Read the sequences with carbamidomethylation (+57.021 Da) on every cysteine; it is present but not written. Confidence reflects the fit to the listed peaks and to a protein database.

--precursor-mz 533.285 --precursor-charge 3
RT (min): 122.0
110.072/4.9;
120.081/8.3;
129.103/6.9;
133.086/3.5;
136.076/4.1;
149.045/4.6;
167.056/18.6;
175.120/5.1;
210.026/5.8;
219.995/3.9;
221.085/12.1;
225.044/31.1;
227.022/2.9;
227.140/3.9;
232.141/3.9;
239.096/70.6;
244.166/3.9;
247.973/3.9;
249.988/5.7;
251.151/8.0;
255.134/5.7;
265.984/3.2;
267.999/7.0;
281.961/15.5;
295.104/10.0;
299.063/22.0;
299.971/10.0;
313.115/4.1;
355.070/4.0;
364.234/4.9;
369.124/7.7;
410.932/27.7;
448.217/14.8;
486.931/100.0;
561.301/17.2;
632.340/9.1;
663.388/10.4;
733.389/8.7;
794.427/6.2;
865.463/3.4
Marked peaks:
immonium H	110.07
y1	175.12
y2	232.14
b2	251.15
b3	364.23
y4	448.22
y5	561.30
y6	632.34
b6	663.39
y7	733.39
b7	794.43
b8	865.46
Top candidate: LHILGEMATALSEGR
Estimated confidence: confident
Modifications: none; Calculated monoisotopic mass: 1596.8294 Da; Cleavages seen: 10 of 14

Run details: Digestion was done with trypsin. Acquisition was done on Q Exactive.